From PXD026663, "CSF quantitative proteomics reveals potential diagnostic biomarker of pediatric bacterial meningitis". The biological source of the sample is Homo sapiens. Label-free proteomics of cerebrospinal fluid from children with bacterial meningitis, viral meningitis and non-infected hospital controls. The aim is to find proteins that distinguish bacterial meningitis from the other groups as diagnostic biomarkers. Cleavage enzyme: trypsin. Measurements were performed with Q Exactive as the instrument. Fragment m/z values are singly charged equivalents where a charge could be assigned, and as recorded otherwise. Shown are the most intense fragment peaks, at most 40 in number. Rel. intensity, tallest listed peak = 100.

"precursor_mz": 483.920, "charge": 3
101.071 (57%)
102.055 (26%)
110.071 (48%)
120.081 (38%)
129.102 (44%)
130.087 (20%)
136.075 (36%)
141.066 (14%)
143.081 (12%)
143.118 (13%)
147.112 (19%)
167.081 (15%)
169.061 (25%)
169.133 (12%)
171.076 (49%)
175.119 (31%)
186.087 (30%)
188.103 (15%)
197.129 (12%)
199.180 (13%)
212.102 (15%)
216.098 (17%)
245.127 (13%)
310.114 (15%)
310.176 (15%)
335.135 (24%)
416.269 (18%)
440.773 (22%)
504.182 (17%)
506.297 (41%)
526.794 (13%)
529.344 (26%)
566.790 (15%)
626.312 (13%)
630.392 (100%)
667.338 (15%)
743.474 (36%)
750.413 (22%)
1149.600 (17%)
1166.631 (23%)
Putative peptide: EGPNGDHITLQLR, 99%
Formula: C61H100N20O21 | Matched intensity: 45% | Source protein: Contactin-associated protein-like 4 (CNTNAP4, Q9C0A0) | Species: Homo sapiens | Neutral mass: 1448.738 Da
Annotated peaks:
101.071 (57%) Q immonium
102.055 (26%) a1
110.071 (48%) H immonium
120.081 (38%) ?
129.102 (44%) ?
130.087 (20%) ?
136.075 (36%) ?
141.066 (14%) ?
143.081 (12%) ?
143.118 (13%) ?
147.112 (19%) ?
167.081 (15%) ?
169.061 (25%) b2-H2O
169.133 (12%) ?
171.076 (49%) ?
175.119 (31%) y1
186.087 (30%) ?
188.103 (15%) ?
197.129 (12%) ?
199.180 (13%) ?
212.102 (15%) ?
216.098 (17%) ?
245.127 (13%) ?
310.114 (15%) internal GDH
310.176 (15%) ?
335.135 (24%) ?
416.269 (18%) y3
440.773 (22%) y7++
504.182 (17%) ?
506.297 (41%) ?
526.794 (13%) y9++
529.344 (26%) y4
566.790 (15%) ?
626.312 (13%) ?
630.392 (100%) y5
667.338 (15%) ?
743.474 (36%) y6
750.413 (22%) ?
1149.600 (17%) y10-NH3
1166.631 (23%) y10